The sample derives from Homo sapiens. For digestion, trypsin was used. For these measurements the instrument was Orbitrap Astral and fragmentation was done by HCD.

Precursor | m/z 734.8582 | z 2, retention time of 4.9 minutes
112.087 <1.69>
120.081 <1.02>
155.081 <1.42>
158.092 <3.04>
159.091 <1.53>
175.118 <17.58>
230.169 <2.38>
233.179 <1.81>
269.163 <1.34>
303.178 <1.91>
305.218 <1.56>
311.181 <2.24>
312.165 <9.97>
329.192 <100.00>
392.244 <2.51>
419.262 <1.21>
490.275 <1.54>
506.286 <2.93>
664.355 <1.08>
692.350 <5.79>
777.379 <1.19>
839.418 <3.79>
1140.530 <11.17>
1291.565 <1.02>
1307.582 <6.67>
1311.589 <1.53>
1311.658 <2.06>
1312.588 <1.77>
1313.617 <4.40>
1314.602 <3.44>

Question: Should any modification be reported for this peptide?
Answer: Yes, record a TMTpro tag on the N-terminus.

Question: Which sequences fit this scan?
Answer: {"(+304.21)-SNGEFWDPGR": "secure"}

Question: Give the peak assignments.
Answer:
175.118	y1
329.192	y3
392.244	b1
506.286	b2
692.350	b4
839.418	b5
1140.530	b7
158.092	y1-NH3
311.181	y3-H2O
312.165	y3-NH3
664.355	a4
155.081	int(PG)
112.087	immonium R-NH3
120.081	immonium F
159.091	immonium W

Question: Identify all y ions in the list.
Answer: y1 and y3.